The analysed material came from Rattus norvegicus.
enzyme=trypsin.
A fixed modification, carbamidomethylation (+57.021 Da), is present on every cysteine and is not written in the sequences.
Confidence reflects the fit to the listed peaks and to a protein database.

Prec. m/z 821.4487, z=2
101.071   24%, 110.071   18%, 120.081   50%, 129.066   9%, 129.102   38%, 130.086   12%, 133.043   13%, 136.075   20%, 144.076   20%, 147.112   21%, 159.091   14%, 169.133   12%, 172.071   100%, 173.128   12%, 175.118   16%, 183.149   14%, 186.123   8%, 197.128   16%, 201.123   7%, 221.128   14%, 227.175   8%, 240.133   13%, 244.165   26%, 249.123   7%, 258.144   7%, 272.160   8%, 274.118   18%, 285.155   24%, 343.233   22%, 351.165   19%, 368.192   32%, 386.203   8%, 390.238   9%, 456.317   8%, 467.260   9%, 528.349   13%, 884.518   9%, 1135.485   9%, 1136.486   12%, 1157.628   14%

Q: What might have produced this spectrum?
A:
1) [Carbamyl]-QITVSWLQDGKPVK	strong, 90%

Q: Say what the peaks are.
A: 101.071 is imm Q | 129.102 is y1-H2O | 130.086 is y1-NH3 | 144.076 is a1 | 147.112 is y1 | 159.091 is imm W | 169.133 is int(PV-CO) | 172.071 is b1 | 173.128 is int(TV-CO) | 186.123 is int(GK) | 197.128 is int(PV) | 201.123 is int(TV) | 274.118 is int(SW) | 285.155 is b2 | 343.233 is y3 | 368.192 is b3-H2O | 386.203 is b3 | 467.260 is b4-H2O | 528.349 is y5 | 884.518 is y8 | 1157.628 is y10

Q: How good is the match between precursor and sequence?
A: Taking 821.4516 as the calculated m/z, the error equals -3.5 ppm.

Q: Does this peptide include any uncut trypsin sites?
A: Missed cleavages: none.

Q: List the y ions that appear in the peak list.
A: y1, y3, y5, y8 and y10.

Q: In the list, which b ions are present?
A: b1, b2 and b3.